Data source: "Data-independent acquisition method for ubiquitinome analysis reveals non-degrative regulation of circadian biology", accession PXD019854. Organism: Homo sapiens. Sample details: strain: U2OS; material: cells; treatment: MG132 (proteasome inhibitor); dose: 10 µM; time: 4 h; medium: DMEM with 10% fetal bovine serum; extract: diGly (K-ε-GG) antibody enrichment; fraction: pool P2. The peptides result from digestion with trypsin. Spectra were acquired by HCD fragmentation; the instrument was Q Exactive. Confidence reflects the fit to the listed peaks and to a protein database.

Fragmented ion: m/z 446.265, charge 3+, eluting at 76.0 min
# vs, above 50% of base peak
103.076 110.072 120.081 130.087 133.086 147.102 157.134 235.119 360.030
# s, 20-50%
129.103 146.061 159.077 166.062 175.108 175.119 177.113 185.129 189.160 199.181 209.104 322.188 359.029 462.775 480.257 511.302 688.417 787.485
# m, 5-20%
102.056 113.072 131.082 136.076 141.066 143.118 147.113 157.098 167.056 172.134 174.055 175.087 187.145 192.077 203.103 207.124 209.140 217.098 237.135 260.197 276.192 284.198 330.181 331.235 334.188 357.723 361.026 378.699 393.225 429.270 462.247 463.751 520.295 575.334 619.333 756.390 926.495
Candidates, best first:
  TTIPHVLLTWR [99%]
Formula: C63H101N17O15
Calculated monoisotopic mass: 1335.7663 Da
Intensity explained: 18%
Bond coverage: 8 of 10
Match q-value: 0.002
Protein match: Brefeldin A-inhibited guanine nucleotide-exchange protein 2 (ARFGEF2, Q9Y6D5)
Position in protein: 1480-1490
Taxon: Homo sapiens
Order not shown by the fragments: T9-W10
Peak assignments: 110.072 (imm(H)), 175.108 (a2), 175.119 (y1), 203.103 (b2), 429.270 (b8-18(2+)), 462.247 (y3), 462.775 (y7(2+)), 511.302 (y8(2+)), 575.334 (y4), 688.417 (y5), 787.485 (y6)